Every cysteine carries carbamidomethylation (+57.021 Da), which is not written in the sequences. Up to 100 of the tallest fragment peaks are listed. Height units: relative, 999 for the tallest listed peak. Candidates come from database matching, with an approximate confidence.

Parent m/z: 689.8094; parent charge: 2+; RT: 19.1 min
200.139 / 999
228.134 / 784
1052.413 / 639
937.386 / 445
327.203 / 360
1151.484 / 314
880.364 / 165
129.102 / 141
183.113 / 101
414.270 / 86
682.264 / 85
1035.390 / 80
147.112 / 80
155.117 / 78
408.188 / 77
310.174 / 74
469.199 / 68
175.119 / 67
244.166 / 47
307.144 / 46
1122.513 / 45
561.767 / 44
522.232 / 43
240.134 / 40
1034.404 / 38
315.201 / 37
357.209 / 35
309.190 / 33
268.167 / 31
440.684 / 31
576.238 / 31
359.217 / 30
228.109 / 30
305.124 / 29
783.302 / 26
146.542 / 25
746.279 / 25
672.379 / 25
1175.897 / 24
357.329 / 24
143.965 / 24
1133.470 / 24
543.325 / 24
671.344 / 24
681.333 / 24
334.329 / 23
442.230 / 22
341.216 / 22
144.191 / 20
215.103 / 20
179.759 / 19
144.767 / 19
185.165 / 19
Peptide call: NLVDGPTCNTCK
Confidence: 0.99
Modifications: only the fixed ones
Elemental formula: C54H91N17O21S2
Monoisotopic mass: 1377.6017 Da
Matched intensity: 82%
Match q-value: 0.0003
Protein match: Basement membrane-specific heparan sulfate proteoglycan core protein (PSYICH_LOCUS13547, A0A9P0D2X8)
Position in protein: 1795-1806
Measured neutral mass: 1377.604 Da
Order taken from the database: N1-L2
Assigned peaks: {"147.112": "y1", "307.144": "y2", "408.188": "y3", "522.232": "y4", "682.264": "y5", "783.302": "y6", "880.364": "y7", "440.684": "y7 2+", "937.386": "y8", "469.199": "y8 2+", "1052.413": "y9", "1151.484": "y10", "576.238": "y10 2+", "228.134": "b2", "327.203": "b3", "442.230": "b4", "129.102": "y1-H2O", "1034.404": "y9-H2O", "1035.390": "y9-NH3", "1133.470": "y10-H2O", "309.190": "b3-H2O", "310.174": "b3-NH3", "200.139": "a2", "215.103": "internal VD"}

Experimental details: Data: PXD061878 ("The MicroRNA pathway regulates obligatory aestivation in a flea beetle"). The sample was taken from Psylliodes chrysocephalus. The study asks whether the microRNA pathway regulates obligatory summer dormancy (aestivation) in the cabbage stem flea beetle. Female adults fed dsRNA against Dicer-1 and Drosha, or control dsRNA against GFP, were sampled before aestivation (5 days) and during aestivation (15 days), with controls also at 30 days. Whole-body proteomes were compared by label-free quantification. Recorded for this sample: material: whole body, adult females (pool of 4). The digestion used trypsin. Mass spectrometer: Q Exactive. Fragmentation method: HCD.